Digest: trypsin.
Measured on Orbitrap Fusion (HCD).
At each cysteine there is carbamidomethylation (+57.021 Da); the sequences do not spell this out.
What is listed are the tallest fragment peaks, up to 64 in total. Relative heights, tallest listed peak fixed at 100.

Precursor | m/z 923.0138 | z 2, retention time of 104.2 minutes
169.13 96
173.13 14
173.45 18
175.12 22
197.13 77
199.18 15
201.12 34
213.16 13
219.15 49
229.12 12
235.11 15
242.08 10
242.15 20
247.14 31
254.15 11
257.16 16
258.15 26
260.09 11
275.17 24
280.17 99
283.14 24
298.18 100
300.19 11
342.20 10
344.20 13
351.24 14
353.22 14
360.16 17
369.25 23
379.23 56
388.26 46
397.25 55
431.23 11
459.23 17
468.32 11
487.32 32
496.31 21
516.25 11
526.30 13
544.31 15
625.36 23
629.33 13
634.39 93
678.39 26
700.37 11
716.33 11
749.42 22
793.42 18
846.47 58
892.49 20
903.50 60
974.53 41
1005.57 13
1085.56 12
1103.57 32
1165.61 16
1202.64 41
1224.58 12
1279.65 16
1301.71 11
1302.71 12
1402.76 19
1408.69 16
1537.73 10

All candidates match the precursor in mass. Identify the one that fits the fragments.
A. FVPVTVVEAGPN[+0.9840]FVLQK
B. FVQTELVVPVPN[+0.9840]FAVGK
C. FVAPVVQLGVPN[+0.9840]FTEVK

A, sequence FVPVTVVEAGPN[+0.9840]FVLQK.

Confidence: near certain, 99%
Annotated peaks: 275.17 [y2] | 388.26 [y3] | 487.32 [y4] | 634.39 [y5] | 749.42 [y6] | 846.47 [y7] | 903.50 [y8] | 974.53 [y9] | 1103.57 [y10] | 1202.64 [y11] | 1301.71 [y12] | 1402.76 [y13] | 247.14 [b2] | 344.20 [b3] | 544.31 [b5] | 257.16 [y2-H2O] | 258.15 [y2-NH3] | 1085.56 [y10-H2O] | 526.30 [b5-H2O] | 219.15 [a2] | 280.17 [PVT-H2O internal] | 298.18 [PVT internal] | 300.19 [VTV internal] | 360.16 [PN[+0.9840]F internal] | 397.25 [VPVT internal] | 459.23 [PN[+0.9840]FV internal] | 496.31 [PVTVV internal] | 625.36 [PVTVVE internal] | 700.37 [PN[+0.9840]FVLQ internal] | 1302.71 [y12 isotope]